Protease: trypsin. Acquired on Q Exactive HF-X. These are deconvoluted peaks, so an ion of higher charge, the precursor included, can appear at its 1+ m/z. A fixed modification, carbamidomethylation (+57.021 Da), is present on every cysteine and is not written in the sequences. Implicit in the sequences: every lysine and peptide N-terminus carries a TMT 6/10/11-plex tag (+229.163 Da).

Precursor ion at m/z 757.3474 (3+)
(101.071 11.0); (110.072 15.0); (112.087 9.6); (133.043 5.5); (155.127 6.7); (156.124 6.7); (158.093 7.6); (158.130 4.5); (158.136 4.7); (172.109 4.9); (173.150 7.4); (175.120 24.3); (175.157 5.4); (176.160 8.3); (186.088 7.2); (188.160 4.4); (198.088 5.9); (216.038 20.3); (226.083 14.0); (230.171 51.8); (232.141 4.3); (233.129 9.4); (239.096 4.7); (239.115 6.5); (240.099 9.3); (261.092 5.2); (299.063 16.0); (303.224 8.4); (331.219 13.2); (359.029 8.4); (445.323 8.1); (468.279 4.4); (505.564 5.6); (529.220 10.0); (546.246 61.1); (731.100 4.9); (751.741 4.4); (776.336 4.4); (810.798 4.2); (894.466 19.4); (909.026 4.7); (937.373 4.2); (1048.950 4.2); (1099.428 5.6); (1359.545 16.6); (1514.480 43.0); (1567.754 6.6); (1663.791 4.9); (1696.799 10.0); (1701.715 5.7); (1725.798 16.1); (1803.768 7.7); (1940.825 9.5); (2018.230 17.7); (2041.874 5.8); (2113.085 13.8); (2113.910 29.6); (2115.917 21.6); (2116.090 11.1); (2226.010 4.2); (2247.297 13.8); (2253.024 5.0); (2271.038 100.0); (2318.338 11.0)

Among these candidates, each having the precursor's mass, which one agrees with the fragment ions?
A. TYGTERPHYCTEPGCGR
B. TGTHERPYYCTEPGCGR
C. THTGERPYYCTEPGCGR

THTGERPYYCTEPGCGR, candidate C.

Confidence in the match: 0.99
Fragment ions:
110.07 H immonium
112.09 R-NH3 immonium
133.04 C(cam) immonium
158.09 y1-NH3
175.12 y1
230.17 tag ion
232.14 y2
303.22 a1
331.22 b1
468.28 b2
529.22 y5-NH3
546.25 y5
776.34 y7
894.47 b6-NH3
1099.43 y9
1359.55 y11
1701.72 y14